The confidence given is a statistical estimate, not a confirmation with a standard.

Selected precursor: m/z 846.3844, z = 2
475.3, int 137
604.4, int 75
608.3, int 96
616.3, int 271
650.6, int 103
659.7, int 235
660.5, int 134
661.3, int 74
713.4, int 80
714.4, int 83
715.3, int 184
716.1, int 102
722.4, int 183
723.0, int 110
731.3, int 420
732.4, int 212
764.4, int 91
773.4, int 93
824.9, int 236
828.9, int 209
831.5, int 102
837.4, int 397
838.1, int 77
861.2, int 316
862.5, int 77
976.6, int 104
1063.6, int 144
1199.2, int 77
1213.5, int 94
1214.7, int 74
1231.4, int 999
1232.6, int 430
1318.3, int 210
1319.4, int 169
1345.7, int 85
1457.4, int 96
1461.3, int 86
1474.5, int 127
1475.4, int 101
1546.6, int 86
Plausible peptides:
- TEE[Methyl]SPASDEAGEKEAK, fairly confident, 90%
Mass error: +0.5 ppm | Cleavages seen: 11 of 15 | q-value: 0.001 | Organism: Homo sapiens | Precursor neutral mass: 1690.754 Da | Order not fixed by the main ion series: T1-E2, P5-A6, E9-G11
Identified fragments:
475.3, int 137 <y(4)>
604.4, int 75 <y(5)>
608.3, int 96 <?>
616.3, int 271 <y(12)^2>
650.6, int 103 <?>
659.7, int 235 <y(13)^2>
660.5, int 134 <?>
661.3, int 74 <?>
713.4, int 80 <?>
714.4, int 83 <y(7)-H2O>
715.3, int 184 <y(7)-NH3>
716.1, int 102 <?>
722.4, int 183 <y(14)-H2O^2>
723.0, int 110 <?>
731.3, int 420 <y(14)^2>
732.4, int 212 <?>
764.4, int 91 <?>
773.4, int 93 <b(15)^2>
824.9, int 236 <?>
828.9, int 209 <?>
831.5, int 102 <b(8)>
837.4, int 397 <p-H2O^2>
838.1, int 77 <p-NH3^2>
861.2, int 316 <y(8)>
862.5, int 77 <?>
976.6, int 104 <y(9)>
1063.6, int 144 <y(10)>
1199.2, int 77 <b(12)-H2O>
1213.5, int 94 <y(12)-H2O>
1214.7, int 74 <?>
1231.4, int 999 <y(12)>
1232.6, int 430 <?>
1318.3, int 210 <y(13)>
1319.4, int 169 <y(13) 13C>
1345.7, int 85 <b(13)>
1457.4, int 96 <b(14)-NH3>
1461.3, int 86 <?>
1474.5, int 127 <b(14)>
1475.4, int 101 <b(14) 13C>
1546.6, int 86 <?>

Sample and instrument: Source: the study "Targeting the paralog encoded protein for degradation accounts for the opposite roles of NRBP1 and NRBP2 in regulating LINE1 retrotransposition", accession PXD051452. The sample was sourced from Homo sapiens. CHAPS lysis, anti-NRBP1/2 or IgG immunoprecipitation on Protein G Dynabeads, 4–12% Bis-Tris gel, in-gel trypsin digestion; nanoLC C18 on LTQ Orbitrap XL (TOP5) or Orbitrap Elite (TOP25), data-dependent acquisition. Experimental condition: strain: MCF-7; material: cells; extract: immunoprecipitate, in-gel trypsin digest. The digest was prepared with trypsin. Fragment tolerance: 0.5 m/z.